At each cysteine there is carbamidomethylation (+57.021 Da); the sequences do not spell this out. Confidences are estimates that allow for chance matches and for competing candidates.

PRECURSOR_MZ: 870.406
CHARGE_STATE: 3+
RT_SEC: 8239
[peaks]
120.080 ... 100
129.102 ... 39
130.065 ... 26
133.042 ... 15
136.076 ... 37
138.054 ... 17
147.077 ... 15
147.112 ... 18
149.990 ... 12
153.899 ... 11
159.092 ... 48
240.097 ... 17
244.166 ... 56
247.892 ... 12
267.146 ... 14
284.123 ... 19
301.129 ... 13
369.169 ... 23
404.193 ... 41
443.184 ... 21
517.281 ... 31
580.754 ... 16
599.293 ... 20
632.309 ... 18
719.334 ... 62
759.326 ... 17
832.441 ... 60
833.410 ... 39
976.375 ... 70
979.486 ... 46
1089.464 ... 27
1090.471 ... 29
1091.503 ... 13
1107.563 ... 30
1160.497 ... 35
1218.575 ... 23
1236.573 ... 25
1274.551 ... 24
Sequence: HYALNCCGLAGGVEQFISDICPK
Assignment confidence: 0.99
Elemental formula: C112H173N31O35S3; Explained intensity: 70%; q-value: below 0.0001; From protein: CD9 antigen (CD9, P21926); Residues: 147-169; Measured neutral mass: 2608.196 Da; Specificity: one end was not made by the enzyme
Identified fragments: 120.08 (immonium F), 976.38 (b8), 719.33 (y6), 244.17 (y2), 979.49 (y8), 404.19 (y3), 129.10 (y1-H2O), 136.08 (immonium Y), 1160.50 (b10), 517.28 (y4), 1107.56 (y9), 1090.47 (b9 iso1), 1089.46 (b9), 1236.57 (y10), 1274.55 (b12), 1218.58 (y10-H2O), 599.29 (b5), 632.31 (y5), 147.11 (y1), 759.33 (b6), 580.75 (b10(2+)), 133.04 (immonium C(cam)), 301.13 (b2)

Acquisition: Sample: Homo sapiens. Peptides were generated by digestion with trypsin. The mass spectrometer used was LTQ Orbitrap Elite, with HCD as the fragmentation method.